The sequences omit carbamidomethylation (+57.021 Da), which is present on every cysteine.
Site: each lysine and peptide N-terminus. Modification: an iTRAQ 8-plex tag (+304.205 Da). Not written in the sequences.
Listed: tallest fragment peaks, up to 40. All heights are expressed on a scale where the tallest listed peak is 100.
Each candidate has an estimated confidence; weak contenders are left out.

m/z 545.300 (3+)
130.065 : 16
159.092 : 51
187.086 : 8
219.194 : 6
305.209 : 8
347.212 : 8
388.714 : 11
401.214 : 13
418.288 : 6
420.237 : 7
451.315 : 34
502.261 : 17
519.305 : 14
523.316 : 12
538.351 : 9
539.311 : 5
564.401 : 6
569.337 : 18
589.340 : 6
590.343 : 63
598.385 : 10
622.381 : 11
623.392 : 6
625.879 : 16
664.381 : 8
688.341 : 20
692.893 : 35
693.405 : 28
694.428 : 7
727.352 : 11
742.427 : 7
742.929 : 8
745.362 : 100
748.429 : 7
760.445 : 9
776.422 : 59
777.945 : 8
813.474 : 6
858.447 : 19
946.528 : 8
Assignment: DVAWLGWTPER
Conf.: fairly high, 90%
PTMs: only the fixed ones | Bond coverage: 8 of 10 | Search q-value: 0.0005 | Precursor neutral mass: 1632.878 Da
Ion assignments:
745.362 → y6
590.343 → b3
776.422 → b4
159.092 → Imm-W
688.341 → y5
858.447 → y7
502.261 → y4
519.305 → b2
401.214 → y3
727.352 → y6-H2O
946.528 → b6
420.237 → b1
748.429 → a4

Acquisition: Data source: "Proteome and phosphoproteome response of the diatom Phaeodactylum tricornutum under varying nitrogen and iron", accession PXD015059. Species: Phaeodactylum tricornutum. Recorded for this sample: material: cells. Protein digestion was performed with trypsin. For these measurements the instrument was LTQ Orbitrap Velos.